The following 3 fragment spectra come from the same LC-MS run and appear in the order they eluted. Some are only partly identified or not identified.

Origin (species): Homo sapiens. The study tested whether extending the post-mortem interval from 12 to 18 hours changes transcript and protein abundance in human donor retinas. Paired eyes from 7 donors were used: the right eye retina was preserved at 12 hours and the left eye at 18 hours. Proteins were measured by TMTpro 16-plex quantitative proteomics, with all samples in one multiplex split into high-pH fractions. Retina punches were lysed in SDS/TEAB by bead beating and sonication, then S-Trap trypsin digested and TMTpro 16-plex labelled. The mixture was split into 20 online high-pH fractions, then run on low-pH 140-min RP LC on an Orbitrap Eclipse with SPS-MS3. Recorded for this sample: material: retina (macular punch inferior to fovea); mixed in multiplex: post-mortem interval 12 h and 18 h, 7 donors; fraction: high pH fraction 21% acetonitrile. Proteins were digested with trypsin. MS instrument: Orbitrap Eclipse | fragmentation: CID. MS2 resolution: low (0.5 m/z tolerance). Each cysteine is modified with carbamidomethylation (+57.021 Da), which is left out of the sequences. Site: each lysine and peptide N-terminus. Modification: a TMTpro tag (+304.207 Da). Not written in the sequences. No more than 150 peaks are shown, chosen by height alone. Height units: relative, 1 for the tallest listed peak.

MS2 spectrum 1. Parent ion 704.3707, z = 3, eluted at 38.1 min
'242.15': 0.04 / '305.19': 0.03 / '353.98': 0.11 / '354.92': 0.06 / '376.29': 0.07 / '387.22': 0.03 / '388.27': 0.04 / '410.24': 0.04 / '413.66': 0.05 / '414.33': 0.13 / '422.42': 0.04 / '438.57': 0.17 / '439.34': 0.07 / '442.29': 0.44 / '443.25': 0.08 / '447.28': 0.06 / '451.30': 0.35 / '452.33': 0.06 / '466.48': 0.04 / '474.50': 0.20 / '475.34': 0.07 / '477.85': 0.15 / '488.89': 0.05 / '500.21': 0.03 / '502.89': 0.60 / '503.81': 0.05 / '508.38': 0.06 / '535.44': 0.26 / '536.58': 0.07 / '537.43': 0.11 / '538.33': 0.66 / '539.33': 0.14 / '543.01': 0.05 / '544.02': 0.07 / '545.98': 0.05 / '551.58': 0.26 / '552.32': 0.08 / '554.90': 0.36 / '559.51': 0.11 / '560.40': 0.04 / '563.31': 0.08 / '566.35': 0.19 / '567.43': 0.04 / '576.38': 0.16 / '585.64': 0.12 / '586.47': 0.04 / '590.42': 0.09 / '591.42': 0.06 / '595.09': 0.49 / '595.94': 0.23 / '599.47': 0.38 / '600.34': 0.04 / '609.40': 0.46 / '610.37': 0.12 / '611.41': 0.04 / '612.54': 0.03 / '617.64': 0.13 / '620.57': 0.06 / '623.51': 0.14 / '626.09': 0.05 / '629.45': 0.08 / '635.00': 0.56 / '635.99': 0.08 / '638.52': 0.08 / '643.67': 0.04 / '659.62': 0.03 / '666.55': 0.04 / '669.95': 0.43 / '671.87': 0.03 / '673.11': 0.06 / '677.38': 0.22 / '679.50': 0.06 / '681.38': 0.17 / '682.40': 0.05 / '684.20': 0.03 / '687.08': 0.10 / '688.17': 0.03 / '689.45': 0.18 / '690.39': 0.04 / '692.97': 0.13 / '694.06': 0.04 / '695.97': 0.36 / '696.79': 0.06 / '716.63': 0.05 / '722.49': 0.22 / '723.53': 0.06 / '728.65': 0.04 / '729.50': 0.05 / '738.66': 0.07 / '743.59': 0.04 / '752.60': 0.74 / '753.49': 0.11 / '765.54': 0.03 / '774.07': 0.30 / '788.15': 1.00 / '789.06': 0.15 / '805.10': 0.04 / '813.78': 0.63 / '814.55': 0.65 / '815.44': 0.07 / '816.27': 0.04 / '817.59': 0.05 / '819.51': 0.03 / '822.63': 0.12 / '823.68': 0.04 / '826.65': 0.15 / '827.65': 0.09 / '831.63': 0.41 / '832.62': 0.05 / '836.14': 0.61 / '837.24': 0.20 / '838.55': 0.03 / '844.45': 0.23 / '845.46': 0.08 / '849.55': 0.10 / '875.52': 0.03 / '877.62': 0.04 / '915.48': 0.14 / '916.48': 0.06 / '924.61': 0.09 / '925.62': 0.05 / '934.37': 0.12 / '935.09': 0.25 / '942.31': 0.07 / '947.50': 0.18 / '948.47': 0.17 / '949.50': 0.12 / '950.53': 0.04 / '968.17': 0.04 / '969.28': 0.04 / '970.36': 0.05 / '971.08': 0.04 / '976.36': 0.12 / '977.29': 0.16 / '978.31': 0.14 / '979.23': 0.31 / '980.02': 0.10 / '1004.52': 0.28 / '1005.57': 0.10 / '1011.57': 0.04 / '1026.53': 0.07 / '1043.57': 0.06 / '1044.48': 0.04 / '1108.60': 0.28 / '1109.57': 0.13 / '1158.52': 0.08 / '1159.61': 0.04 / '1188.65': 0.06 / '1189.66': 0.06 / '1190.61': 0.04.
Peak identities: none made
Best match: none found

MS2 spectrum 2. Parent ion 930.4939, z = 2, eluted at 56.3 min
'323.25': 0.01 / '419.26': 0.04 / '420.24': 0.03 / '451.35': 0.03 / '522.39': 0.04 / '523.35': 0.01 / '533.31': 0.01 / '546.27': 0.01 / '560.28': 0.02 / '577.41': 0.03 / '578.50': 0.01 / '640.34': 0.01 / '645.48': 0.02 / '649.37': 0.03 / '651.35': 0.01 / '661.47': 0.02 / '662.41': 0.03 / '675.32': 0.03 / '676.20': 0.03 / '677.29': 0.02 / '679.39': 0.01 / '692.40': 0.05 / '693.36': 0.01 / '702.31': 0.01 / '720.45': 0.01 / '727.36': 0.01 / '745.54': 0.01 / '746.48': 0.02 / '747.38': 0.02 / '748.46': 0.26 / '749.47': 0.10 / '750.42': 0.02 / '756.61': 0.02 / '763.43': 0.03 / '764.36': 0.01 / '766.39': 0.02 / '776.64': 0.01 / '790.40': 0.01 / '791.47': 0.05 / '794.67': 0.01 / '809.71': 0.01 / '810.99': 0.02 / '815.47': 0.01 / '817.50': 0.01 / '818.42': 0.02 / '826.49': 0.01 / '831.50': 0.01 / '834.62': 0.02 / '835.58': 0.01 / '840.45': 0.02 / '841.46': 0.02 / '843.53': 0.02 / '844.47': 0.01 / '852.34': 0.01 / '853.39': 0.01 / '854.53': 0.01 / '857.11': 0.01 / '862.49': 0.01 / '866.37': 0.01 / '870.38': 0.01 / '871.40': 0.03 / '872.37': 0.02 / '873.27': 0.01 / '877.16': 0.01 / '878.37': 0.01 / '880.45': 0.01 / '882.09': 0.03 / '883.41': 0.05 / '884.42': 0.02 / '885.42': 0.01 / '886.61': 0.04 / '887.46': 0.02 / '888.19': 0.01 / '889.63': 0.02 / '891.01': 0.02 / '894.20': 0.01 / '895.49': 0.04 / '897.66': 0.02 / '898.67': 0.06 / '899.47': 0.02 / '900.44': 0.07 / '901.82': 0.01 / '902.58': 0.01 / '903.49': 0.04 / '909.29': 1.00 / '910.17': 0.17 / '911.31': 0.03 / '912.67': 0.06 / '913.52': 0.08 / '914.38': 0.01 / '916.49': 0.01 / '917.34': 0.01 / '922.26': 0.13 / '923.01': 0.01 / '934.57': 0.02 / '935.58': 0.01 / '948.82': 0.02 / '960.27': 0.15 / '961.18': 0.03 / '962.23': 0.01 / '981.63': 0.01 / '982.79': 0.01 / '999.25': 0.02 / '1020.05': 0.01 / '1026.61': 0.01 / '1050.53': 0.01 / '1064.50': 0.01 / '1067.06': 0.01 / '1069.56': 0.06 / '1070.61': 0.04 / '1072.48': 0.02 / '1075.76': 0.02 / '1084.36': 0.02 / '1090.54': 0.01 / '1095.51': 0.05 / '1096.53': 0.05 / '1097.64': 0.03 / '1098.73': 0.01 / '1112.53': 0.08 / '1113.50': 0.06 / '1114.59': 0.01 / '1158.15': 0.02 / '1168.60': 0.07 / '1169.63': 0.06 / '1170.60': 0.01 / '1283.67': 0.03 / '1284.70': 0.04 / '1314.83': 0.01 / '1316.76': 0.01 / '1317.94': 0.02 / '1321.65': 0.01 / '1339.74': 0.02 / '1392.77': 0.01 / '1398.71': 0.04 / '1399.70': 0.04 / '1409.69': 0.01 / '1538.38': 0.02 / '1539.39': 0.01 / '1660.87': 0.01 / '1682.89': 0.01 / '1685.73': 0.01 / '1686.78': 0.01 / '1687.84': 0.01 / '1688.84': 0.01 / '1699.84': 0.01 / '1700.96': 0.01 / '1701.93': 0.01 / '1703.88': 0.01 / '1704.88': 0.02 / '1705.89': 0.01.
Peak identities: none made
Best match: unknown

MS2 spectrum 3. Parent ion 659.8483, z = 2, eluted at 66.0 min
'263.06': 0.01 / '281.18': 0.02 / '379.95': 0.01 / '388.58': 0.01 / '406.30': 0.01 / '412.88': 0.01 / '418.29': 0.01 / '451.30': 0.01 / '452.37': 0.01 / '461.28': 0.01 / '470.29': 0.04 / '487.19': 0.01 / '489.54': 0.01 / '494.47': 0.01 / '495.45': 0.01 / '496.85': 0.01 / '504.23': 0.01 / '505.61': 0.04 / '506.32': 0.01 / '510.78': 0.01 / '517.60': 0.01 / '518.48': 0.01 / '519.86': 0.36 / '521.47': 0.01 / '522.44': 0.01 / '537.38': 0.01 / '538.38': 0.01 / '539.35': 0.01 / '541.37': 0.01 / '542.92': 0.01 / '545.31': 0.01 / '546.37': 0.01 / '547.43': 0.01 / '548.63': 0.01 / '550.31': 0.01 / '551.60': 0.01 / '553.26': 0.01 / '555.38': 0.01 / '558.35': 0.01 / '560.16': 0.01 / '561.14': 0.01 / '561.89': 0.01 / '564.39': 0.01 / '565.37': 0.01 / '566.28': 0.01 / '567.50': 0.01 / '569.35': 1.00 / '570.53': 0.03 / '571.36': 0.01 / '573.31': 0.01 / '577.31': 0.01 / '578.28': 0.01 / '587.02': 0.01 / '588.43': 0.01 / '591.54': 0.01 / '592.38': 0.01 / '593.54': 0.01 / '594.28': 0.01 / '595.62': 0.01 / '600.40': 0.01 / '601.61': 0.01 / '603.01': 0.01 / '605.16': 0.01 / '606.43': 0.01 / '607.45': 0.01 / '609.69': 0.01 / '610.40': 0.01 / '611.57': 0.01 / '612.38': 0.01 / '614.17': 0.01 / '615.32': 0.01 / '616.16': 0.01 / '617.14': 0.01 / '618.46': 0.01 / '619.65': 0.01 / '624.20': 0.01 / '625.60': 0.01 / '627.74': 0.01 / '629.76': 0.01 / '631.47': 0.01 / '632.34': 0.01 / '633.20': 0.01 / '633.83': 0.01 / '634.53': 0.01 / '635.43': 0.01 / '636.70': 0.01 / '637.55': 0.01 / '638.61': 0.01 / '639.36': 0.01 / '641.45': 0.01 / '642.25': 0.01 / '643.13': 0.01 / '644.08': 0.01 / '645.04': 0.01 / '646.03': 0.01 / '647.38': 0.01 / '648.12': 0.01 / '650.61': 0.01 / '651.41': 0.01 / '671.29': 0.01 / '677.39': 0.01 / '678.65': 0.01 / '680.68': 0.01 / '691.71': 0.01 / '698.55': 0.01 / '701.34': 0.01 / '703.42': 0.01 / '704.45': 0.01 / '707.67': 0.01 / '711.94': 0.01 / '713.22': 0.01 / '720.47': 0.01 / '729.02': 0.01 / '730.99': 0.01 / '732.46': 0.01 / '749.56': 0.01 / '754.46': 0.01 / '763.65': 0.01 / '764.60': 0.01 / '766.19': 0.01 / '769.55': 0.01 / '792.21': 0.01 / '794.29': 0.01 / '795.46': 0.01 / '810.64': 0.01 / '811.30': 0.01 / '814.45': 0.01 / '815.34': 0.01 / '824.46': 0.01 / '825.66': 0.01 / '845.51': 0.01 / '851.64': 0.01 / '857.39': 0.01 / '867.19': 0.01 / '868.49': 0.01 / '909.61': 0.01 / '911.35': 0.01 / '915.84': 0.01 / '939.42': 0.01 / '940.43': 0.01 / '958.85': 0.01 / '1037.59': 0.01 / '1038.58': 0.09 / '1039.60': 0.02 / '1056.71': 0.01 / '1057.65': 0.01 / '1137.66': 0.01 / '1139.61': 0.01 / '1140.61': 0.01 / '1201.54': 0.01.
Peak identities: none made
Best match: no confident match